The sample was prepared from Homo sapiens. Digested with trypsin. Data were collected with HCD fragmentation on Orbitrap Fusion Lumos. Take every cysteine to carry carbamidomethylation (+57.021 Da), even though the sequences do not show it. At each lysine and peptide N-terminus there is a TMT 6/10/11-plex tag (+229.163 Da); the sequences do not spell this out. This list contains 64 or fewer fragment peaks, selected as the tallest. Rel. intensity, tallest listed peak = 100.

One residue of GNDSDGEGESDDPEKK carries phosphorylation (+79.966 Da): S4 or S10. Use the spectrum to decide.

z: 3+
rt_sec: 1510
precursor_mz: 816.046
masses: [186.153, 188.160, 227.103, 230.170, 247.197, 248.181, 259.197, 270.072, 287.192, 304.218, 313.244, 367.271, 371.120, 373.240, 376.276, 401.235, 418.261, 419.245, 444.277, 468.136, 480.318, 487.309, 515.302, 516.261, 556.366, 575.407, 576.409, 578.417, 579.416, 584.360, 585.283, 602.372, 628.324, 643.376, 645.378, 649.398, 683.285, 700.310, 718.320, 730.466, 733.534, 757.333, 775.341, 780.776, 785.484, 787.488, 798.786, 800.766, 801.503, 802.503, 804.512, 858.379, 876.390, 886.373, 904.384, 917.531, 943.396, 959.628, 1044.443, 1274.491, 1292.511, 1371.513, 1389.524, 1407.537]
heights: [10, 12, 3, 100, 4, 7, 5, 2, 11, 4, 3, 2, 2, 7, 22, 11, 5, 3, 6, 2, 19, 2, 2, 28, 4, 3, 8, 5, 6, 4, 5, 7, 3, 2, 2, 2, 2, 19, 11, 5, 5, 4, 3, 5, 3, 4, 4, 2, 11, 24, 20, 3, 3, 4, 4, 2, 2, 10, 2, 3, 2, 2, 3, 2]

Putting the modification on S10 matches b5 at 718.320, b6 at 775.341 and b7 at 904.384; putting it on S4 does not. Localized to S10: GNDSDGEGES[+79.9663]DDPEKK.

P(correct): 95%
Peak annotations:
ion	m/z
cleaved tag	230.170
a1	259.197
b1	287.192
y2^2+	367.271
a2	373.240
y1	376.276
b2	401.235
y4^2+	480.318
b3	516.261
internal-PEK	584.360
b4-H2O	585.283
b5-H2O	700.310
b5	718.320
y2	733.534
b6-H2O	757.333
b6	775.341
a7	876.390
b7-H2O	886.373
b7	904.384
b8-H2O	943.396
y4	959.628
b11-H3PO4	1274.491
b12-H3PO4	1389.524